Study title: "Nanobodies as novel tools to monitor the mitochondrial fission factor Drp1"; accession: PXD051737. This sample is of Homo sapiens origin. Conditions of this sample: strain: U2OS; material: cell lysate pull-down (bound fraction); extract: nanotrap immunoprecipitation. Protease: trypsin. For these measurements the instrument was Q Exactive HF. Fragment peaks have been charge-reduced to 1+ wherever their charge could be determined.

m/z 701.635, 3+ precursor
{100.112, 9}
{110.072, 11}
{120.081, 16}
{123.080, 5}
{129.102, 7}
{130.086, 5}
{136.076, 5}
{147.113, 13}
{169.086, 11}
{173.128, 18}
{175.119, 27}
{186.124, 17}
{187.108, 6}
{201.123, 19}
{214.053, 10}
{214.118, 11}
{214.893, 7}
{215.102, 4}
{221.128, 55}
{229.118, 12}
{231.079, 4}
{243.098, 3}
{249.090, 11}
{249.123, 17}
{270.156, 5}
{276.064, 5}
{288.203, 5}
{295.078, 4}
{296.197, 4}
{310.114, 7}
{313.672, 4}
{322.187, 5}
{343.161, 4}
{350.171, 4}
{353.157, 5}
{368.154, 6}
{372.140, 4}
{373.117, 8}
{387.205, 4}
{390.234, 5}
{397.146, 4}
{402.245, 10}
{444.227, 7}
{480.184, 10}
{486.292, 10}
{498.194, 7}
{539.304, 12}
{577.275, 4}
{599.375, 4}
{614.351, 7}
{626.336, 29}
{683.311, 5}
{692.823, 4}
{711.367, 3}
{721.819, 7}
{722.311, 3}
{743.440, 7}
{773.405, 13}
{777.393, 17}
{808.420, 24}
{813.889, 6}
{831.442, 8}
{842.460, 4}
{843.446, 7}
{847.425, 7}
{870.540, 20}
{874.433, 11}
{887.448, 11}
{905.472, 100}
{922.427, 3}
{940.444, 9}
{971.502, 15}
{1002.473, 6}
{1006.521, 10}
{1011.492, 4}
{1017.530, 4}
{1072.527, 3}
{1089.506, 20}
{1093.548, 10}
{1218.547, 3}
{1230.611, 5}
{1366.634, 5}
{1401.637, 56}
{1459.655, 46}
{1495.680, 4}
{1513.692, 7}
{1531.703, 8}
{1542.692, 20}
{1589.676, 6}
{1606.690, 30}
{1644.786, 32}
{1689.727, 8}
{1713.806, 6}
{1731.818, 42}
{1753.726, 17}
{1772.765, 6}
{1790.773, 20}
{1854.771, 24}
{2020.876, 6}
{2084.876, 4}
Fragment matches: 175.119 is y1 +R; 288.203 is y2 +L; 402.245 is y3 +N; 539.304 is y4 +H; 270.156 is y4^2; 626.336 is y5 +S; 313.672 is y5^2; 773.405 is y6 +F; 387.205 is y6^2; 887.448 is y7 +N; 444.227 is y7^2; 1002.473 is y8 +D; 1089.506 is y9 +S; 1218.547 is y10 +E; 1459.655 is y13 +GPS; 1606.690 is y14 +M[+15.9949]; 1753.726 is y15 +M[+15.9949]; 1854.771 is y16 +T; 249.123 is b2 +TF; 350.171 is b3 +T; 721.819 is y13-17^2; 1542.692 is y14-64; 1589.676 is y14-17; 1689.727 is y15-64; 1790.773 is y16-64; 221.128 is a2; 110.072 is imm(H); 120.081 is imm(F)
Proposed sequence: TFTM[+15.9949]M[+15.9949]GPSESDNFSHNLR
Confidence: 0.99
Close rivals: nothing close
Modified residues: oxidation on M4 and oxidation on M5
Molecular formula: C87H131N25O32S2
Calculated monoisotopic mass: 2101.8833 Da
Explained intensity: 37%
Species: Homo sapiens
Observed mass: 2101.883 Da